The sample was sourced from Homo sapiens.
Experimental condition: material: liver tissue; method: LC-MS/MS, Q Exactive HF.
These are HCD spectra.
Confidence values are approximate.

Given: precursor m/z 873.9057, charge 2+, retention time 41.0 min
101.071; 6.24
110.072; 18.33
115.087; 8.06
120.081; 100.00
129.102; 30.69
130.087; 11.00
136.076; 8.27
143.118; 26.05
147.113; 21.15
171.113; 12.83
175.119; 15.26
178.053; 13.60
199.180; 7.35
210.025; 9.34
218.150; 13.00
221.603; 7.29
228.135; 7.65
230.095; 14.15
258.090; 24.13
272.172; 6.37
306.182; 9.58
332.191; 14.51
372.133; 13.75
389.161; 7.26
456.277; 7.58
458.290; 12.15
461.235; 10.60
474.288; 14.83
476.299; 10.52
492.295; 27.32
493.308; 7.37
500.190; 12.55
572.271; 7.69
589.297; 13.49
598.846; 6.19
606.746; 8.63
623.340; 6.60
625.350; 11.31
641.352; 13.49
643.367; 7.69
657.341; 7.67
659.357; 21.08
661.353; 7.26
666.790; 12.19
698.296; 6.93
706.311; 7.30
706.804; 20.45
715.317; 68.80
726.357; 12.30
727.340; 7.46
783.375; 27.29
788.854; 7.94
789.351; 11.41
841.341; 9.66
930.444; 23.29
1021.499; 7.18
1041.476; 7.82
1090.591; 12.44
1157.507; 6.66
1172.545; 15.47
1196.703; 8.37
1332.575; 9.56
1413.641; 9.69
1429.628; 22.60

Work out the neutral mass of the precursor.
Evaluating 2 × (m/z − 1.00728) gives 1745.797 Da.

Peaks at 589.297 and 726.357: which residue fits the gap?
The step is 137.060; histidine (H) has residue mass 137.059 and matches it.

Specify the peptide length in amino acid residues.
Its length is 15 residues.

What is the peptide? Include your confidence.
LGFPC[+57.0215]NQFGHQENAK - 99%

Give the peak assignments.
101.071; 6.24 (imm Q)
110.072; 18.33 (imm H)
115.087; 8.06 (n/a)
120.081; 100.00 (imm F)
129.102; 30.69 (y1-H2O)
130.087; 11.00 (y1-NH3)
136.076; 8.27 (n/a)
143.118; 26.05 (a2)
147.113; 21.15 (y1)
171.113; 12.83 (b2)
175.119; 15.26 (n/a)
178.053; 13.60 (n/a)
199.180; 7.35 (n/a)
210.025; 9.34 (n/a)
218.150; 13.00 (y2)
221.603; 7.29 (n/a)
228.135; 7.65 (n/a)
230.095; 14.15 (PC[+57.0215]-CO internal)
258.090; 24.13 (PC[+57.0215] internal)
272.172; 6.37 (n/a)
306.182; 9.58 (n/a)
332.191; 14.51 (y3)
372.133; 13.75 (PC[+57.0215]N internal)
389.161; 7.26 (n/a)
456.277; 7.58 (n/a)
458.290; 12.15 (n/a)
461.235; 10.60 (y4)
474.288; 14.83 (n/a)
476.299; 10.52 (n/a)
492.295; 27.32 (n/a)
493.308; 7.37 (n/a)
500.190; 12.55 (PC[+57.0215]NQ internal)
572.271; 7.69 (y5-NH3)
589.297; 13.49 (y5)
598.846; 6.19 (n/a)
606.746; 8.63 (n/a)
623.340; 6.60 (n/a)
625.350; 11.31 (n/a)
641.352; 13.49 (n/a)
643.367; 7.69 (n/a)
657.341; 7.67 (n/a)
659.357; 21.08 (n/a)
661.353; 7.26 (n/a)
666.790; 12.19 (y11²⁺)
698.296; 6.93 (n/a)
706.311; 7.30 (y12-H2O²⁺)
706.804; 20.45 (y12-NH3²⁺)
715.317; 68.80 (y12²⁺)
726.357; 12.30 (y6)
727.340; 7.46 (n/a)
783.375; 27.29 (y7)
788.854; 7.94 (y13²⁺)
789.351; 11.41 (y13²⁺+i)
841.341; 9.66 (n/a)
930.444; 23.29 (y8)
1021.499; 7.18 (n/a)
1041.476; 7.82 (y9-NH3)
1090.591; 12.44 (n/a)
1157.507; 6.66 (n/a)
1172.545; 15.47 (y10)
1196.703; 8.37 (n/a)
1332.575; 9.56 (y11)
1413.641; 9.69 (n/a)
1429.628; 22.60 (y12)